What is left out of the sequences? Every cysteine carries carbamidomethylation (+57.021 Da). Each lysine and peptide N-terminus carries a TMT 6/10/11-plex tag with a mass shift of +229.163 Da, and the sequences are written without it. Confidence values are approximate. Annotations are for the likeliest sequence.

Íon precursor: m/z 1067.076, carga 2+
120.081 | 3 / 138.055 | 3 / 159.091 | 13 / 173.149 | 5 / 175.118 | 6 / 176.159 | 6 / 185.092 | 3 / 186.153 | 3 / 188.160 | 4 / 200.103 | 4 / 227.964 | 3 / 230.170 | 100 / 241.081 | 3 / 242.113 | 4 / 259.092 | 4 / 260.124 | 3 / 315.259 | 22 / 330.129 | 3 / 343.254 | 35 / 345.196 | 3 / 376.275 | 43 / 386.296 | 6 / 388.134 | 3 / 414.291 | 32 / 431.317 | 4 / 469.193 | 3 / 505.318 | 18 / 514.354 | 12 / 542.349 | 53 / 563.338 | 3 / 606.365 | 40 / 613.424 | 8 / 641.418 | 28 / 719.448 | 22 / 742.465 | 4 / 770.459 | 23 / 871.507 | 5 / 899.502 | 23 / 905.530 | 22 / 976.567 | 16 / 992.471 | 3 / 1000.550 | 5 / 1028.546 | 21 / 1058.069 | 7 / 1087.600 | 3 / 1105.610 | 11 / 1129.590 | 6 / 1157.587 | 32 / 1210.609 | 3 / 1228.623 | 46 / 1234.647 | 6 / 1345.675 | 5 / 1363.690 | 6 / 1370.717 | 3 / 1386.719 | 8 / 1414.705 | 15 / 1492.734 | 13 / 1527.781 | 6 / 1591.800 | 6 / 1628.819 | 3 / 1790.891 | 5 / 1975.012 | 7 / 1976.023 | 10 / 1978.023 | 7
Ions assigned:
159.091  imm(W)
200.103  int. AQ
230.170  whole tag
241.081  int. EE-H2O
259.092  int. EE
315.259  a1
330.129  int. EEA
343.254  b1
376.275  y1
386.296  a2
388.134  int. EEE
414.291  b2
505.318  y2
514.354  a3
542.349  b3
606.365  y3
613.424  a4
641.418  b4
719.448  y4
742.465  a5
770.459  b5
871.507  a6
899.502  b6
905.530  y5
976.567  y6
1000.550  a7
1028.546  b7
1058.069  precursor-H2O²⁺
1087.600  y7-H2O
1105.610  y7
1129.590  a8
1157.587  b8
1210.609  b9-H2O
1228.623  b9
1234.647  y8
1345.675  y9-H2O
1363.690  y9
1414.705  b10
1492.734  y10
1527.781  b11
1591.800  y11
1790.891  y13
Rank 1: LAQVEEEEAWITEK 0.99
Backbone bonds with an ion: 13 of 13; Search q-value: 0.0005; Protein's organism: Drosophila melanogaster; Neutral mass: 2132.137 Da; Residues whose order the peaks leave open: none

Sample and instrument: The sample derives from Drosophila melanogaster. Sample conditions: material: embryos; time: 18-24 h after egg laying; extract: anti-HA immunoprecipitation; mixed conditions: BRWD3-HA IP and Oregon-R control IP, 3 replicates each. The proteins had been digested by trypsin. Precursors were fragmented using HCD; instrument: Orbitrap Fusion.